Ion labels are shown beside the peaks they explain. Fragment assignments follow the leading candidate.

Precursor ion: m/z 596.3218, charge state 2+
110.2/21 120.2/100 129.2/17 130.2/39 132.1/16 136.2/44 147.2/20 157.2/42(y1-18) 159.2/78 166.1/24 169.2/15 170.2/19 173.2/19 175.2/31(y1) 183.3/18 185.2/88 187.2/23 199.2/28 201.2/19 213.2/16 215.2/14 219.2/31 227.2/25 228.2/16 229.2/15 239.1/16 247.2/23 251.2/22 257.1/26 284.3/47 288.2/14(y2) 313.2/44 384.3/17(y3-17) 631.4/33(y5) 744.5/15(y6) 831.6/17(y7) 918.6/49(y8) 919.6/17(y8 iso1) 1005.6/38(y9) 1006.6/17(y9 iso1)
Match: WSSSLTELLR
Certainty: 0.99
Other contenders: none close
PTMs: none
Molecular formula: C53H86N14O17
Precursor mass error: -0.4 ppm
Source protein: UDP-glucose:glycoprotein glucosyltransferase isoform X1 (LOC412198, A0A7M7ISX2)
Position in protein: 499-508
Organism: Apis mellifera

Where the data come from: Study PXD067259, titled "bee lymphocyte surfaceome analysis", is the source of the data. The sample comes from Apis mellifera. The sample: material: hemocytes; extract: cell-surface tryptic shaving peptides. Proteolysis: trypsin. The spectra come from Orbitrap Exploris 240, and fragmentation was by HCD. The fragment scans are low resolution (about ±0.5 m/z).